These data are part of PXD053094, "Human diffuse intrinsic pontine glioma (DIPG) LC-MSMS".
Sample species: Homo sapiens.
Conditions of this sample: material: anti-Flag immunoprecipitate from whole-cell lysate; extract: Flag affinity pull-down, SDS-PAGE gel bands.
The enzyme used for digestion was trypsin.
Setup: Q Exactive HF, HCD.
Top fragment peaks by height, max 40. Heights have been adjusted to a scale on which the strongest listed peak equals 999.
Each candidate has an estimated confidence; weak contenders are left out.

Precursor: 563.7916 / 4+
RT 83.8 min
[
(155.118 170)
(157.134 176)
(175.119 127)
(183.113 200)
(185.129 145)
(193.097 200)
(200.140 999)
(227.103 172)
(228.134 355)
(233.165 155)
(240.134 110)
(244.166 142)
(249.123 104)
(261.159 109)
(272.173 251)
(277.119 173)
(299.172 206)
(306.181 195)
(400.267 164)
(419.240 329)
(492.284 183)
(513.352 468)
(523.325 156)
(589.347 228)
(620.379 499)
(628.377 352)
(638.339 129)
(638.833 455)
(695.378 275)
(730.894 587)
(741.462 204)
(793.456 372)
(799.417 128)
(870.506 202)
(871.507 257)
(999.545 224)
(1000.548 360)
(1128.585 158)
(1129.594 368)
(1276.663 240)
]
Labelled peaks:
y1 175.119
y2 272.173
y3 419.240
y5 589.347
ID: VPELYEIHKEFYDGLFPR
P(correct): 0.60
Neutral mass: 2251.137 Da